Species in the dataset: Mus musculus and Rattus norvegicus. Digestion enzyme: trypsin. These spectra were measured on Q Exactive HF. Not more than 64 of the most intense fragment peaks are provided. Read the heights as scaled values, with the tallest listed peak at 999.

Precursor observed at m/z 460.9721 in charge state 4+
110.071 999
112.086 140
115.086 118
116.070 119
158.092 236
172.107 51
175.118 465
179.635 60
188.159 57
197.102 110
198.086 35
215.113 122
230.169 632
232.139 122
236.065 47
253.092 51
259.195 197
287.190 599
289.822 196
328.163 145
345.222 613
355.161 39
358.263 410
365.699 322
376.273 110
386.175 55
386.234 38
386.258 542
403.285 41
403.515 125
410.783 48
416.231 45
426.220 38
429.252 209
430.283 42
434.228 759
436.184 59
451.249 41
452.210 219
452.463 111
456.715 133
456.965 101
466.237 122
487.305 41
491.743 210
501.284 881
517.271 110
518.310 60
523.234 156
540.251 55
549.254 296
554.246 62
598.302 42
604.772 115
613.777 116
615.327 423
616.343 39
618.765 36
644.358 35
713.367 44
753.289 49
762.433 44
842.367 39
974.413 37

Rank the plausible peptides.
[TMT6plex]-GVDNEDDHGRGDLGR
Confidence in the match: very strong, 99%
Close rivals: none close

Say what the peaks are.
imm H (110.071), b3 (501.284), y8(2+) (434.228), cleaved tag (230.169), y3 (345.222), b1 (287.190), b2 (386.258), y1 (175.118), b4 (615.327), a2 (358.263), y7(2+) (365.699), y10(2+) (549.254), y1-NH3 (158.092), y9(2+) (491.743), a1 (259.195), y8(3+) (289.822), y9(3+) (328.163), imm R-NH3 (112.086), precursor-NH3(4+) (456.715), y2 (232.139), y2-NH3 (215.113), y11(2+) (613.777), y11-H2O(2+) (604.772), y5 (517.271), precursor-NH3(4+) isotope (456.965), internal-GRGD (386.175), y10-H2O(2+) (540.251), internal-DH (253.092), y7-NH3 (713.367), b4-NH3 (598.302), b6-NH3 (842.367), b7 (974.413)

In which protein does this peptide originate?
Transforming growth factor beta-3 proprotein (Tgfb3, P17125, Mus musculus), residues 250 to 264 (shared; other genes: 1).

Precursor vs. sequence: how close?
The mass error is -3.8 ppm, as the calculated m/z is 460.9738.

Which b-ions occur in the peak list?
b1, b2, b3, b4 and b7.

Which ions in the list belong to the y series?
y1, y2, y3, y5, y7, y8, y9, y10 and y11.